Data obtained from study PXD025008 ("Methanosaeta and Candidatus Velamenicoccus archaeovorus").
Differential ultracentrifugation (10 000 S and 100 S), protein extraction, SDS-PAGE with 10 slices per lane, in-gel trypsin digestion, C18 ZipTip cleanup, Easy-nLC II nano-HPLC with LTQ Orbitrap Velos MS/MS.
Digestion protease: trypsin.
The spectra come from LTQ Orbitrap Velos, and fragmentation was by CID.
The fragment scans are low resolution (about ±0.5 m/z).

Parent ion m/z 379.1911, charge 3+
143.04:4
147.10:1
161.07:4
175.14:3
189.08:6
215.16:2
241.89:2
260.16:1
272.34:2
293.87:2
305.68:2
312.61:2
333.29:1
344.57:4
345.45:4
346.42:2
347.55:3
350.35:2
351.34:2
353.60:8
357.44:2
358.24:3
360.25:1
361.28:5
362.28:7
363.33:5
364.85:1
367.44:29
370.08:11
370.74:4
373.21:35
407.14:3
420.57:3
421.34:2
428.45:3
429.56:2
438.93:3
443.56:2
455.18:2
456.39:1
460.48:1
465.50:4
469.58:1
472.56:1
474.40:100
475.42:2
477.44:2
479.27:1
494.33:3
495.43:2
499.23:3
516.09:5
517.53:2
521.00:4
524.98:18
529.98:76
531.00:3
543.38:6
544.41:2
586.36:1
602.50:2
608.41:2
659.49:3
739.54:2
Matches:
  STAHMNSFIK - 99%
Modifications: none; Chemical formula: C49H78N14O15S; Calculated mass: 1134.5492 Da; Precursor error: +2.0 ppm; Explained intensity: 43%; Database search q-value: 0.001; Measured neutral mass: 1134.551 Da; Order taken from the database: A3-H4, F8-K10
Annotated peaks: y3+ = 407.14, y4+ = 494.33, y5+ = 608.41, y6++ = 370.08, y8++ = 474.40, y9++ = 524.98, b2+ = 189.08, a2+ = 161.07, precursor-H2O+++ = 373.21